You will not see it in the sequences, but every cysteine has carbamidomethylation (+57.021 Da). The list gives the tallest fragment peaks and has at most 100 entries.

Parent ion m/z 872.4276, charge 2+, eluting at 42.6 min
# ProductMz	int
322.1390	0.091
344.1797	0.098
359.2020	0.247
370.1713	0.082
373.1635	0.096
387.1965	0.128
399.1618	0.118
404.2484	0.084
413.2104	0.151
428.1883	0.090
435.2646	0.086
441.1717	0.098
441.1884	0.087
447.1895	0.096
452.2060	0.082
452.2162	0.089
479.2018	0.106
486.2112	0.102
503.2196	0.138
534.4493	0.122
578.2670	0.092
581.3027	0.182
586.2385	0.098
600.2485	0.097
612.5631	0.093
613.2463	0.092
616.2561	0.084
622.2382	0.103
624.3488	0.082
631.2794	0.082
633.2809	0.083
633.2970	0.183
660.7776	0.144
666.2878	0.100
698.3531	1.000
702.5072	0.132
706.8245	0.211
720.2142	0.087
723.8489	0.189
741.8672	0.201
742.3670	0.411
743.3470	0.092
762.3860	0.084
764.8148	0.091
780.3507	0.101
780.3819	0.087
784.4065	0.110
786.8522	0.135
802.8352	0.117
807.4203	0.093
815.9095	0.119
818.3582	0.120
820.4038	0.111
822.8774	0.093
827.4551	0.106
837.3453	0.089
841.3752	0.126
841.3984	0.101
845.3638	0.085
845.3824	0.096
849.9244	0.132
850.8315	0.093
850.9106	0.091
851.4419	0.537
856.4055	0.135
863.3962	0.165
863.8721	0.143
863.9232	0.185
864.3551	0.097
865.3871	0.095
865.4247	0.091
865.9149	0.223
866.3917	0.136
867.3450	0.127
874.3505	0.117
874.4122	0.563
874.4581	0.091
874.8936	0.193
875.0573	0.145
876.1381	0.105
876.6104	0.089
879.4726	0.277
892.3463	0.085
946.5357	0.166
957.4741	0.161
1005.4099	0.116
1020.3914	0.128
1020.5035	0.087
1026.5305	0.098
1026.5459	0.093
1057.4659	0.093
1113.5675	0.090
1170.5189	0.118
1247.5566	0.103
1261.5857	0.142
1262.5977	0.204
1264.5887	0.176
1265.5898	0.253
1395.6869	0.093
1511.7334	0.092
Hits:
#1 NFSPGQSFPASQAHLR | 80%
#2 something unlisted | 20%
Annotated peaks: [(624.35, "y(5)+"), (879.47, "y(8)+"), (1026.55, "y(9)+"), (1113.57, "y(10)+"), (1395.69, "y(13)+"), (698.35, "y(13)++"), (741.87, "y(14)++"), (503.22, "b(5)+"), (631.28, "b(6)+"), (865.39, "b(8)+"), (428.19, "b(4)-H2O+"), (863.92, "parent-NH3++")]

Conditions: Sample conditions: organism: Macaca fascicularis; material: sperm. Protease: trypsin. Spectra from timsTOF Pro.